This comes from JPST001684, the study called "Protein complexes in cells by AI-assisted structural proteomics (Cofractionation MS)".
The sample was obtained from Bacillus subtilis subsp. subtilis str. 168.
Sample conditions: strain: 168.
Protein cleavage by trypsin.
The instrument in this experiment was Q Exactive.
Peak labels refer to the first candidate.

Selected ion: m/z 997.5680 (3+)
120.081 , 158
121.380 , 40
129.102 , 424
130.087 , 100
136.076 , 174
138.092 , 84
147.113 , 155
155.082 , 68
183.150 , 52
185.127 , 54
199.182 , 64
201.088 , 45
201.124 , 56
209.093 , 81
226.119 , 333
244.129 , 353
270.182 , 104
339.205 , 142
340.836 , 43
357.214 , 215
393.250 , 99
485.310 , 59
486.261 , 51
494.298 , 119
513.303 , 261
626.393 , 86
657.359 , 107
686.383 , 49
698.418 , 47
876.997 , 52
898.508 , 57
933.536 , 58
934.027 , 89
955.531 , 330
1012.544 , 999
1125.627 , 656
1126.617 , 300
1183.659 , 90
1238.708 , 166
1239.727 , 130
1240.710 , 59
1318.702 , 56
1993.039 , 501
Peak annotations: 147.11 [y1 +K]; 393.25 [y3 +FV]; 494.30 [y4 +T]; 657.36 [y5 +Y]; 898.51 [y8 +GLA]; 1012.54 [y10 +GG]; 1125.63 [y11 +I]; 1238.71 [y12 +I]; 244.13 [b2 +DK]; 357.21 [b3 +I]; 513.30 [b5 +GV]; 626.39 [b6 +I]; 955.53 [b9 +ESL]; 1183.66 [b11 +LD]; 877.00 [b16(2+)]; 933.54 [b17(2+) +I]; 129.10 [y1-18]; 130.09 [y1-17]; 226.12 [b2-18]; 339.21 [b3-18]; 485.31 [a5]; 185.13 [LA internal]; 201.12 [SL internal]; 270.18 [IGV internal]; 120.08 [Imm-F]; 136.08 [Imm-Y]
Peptide: DKIGVIESLLDKVDNLIIGGGLAYTFVK [near certain]
Theoretical neutral mass: 2989.6740 Da
Explained intensity: 75%
Backbone bonds with an ion: 14 of 27
Protein: Phosphoglycerate kinase (pgk, P40924)
Residues: 200-227
Organism: Bacillus subtilis
Neutral mass: 2989.682 Da